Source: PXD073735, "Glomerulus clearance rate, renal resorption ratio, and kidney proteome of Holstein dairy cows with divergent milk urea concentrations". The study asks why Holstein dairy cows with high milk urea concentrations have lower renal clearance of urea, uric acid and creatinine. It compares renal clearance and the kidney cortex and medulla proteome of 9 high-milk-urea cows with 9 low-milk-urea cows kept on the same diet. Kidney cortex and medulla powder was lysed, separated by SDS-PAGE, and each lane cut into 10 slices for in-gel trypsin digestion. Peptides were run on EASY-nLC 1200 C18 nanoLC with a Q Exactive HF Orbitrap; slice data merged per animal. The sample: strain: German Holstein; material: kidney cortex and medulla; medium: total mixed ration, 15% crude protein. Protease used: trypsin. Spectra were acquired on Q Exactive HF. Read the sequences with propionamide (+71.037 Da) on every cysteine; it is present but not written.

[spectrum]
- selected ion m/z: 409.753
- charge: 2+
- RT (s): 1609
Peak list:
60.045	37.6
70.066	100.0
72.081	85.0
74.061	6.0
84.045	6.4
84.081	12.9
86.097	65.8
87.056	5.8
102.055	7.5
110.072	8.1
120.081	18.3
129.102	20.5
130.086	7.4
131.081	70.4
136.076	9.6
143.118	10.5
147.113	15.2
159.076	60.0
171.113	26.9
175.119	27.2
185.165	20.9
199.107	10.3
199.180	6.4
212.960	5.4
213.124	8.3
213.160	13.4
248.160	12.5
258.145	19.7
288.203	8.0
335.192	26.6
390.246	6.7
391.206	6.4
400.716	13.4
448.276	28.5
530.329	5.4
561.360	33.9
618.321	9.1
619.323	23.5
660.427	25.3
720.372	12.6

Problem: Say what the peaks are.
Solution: 147.113 -> y1 +K, 248.160 -> y2 +T, 335.192 -> y3 +S, 448.276 -> y4 +I, 561.360 -> y5 +L, 660.427 -> y6 +V, 159.076 -> b2 +SA, 258.145 -> b3 +V, 129.102 -> y1-H2O, 130.086 -> y1-NH3, 60.045 -> a1, 131.081 -> a2, 143.118 -> internal AV-CO, 171.113 -> internal AV, 185.165 -> internal VL-CO, 213.160 -> internal VL, 72.081 -> V immonium, 74.061 -> T immonium, 84.081 -> K-NH3 immonium, 86.097 -> L/I immonium

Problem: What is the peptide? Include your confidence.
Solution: SAVLISTK
Posterior probability: 90%

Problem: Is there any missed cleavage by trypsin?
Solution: Missed sites: 0.